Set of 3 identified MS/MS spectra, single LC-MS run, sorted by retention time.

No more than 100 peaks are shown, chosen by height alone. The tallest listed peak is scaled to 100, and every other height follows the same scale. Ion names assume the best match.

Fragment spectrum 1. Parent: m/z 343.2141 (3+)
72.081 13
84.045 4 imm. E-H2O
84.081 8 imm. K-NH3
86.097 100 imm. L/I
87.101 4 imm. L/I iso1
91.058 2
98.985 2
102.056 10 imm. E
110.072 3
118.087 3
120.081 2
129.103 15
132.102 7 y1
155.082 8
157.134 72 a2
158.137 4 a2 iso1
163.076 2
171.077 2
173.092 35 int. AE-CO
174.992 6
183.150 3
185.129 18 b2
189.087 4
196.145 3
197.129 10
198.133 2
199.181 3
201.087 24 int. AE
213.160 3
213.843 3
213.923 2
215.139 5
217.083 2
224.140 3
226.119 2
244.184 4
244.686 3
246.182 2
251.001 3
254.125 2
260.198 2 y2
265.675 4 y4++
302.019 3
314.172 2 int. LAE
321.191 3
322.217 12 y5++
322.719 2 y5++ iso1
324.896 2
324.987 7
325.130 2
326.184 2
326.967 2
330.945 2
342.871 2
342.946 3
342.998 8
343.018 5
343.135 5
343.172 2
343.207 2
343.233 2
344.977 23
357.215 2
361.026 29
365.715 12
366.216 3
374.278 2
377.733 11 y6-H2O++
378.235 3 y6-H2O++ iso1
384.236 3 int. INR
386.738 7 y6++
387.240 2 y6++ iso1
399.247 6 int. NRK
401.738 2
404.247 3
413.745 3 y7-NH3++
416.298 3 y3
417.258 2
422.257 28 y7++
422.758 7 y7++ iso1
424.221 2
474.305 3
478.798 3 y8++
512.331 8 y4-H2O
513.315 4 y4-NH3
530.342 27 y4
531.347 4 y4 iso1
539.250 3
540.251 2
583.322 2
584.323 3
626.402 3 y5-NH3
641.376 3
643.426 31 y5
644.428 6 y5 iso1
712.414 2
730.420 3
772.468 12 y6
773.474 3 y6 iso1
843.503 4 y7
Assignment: ALAEINRKI
Match probability: 99%

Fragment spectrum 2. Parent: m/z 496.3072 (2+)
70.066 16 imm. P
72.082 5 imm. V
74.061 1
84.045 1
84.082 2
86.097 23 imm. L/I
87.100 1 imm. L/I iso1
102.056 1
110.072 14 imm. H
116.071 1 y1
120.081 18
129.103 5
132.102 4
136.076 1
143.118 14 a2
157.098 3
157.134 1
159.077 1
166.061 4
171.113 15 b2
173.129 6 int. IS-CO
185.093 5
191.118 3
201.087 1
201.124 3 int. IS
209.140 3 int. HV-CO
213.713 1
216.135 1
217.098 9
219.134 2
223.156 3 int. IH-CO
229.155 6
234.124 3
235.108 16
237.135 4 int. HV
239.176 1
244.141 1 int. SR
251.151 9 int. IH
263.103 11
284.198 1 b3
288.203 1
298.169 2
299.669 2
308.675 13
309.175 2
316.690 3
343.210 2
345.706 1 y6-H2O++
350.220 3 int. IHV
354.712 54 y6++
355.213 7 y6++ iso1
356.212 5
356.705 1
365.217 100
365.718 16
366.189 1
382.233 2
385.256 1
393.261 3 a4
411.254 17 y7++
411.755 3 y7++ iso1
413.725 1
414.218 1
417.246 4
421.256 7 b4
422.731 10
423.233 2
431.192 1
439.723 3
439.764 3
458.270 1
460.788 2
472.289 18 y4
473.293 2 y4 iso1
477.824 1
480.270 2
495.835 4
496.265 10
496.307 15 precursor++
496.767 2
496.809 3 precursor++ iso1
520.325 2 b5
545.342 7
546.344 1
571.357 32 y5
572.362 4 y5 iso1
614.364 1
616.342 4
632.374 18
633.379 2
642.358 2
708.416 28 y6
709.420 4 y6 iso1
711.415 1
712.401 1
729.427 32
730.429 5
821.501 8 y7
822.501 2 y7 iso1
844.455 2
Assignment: GIIHVISRP
Match probability: 98%

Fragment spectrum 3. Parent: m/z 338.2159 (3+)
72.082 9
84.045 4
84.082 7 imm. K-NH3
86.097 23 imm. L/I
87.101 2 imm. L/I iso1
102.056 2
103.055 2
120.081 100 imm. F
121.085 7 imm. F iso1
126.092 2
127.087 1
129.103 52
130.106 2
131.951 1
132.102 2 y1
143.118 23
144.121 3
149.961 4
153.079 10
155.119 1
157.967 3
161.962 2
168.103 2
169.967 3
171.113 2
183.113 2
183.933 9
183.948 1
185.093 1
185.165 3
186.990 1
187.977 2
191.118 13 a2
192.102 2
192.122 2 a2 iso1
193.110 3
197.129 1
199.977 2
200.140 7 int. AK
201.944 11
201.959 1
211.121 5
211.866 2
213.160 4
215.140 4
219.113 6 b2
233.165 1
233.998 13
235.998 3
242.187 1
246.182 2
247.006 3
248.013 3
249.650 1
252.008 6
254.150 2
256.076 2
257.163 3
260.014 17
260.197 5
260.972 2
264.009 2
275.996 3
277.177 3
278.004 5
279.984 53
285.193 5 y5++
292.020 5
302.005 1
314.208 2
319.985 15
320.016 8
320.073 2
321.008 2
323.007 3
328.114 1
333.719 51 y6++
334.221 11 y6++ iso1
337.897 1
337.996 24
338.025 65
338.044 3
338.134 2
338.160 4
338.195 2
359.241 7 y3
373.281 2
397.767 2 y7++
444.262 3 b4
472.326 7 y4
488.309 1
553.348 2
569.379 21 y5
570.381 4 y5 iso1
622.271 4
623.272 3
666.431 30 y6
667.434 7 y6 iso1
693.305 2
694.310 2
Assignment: FAKPPLRAL
Match probability: 99%

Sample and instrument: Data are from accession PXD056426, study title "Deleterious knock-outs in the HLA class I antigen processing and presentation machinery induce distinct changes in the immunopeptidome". In terms of species, the sample is from Homo sapiens. Experimental condition: strain: HAP1; material: cultured cells; extract: HLA class I immunopeptides (W6/32 immunoprecipitation). Which protease was used? None; the peptides were measured undigested. Instrument used: Q Exactive HF. Fragmentation used: HCD.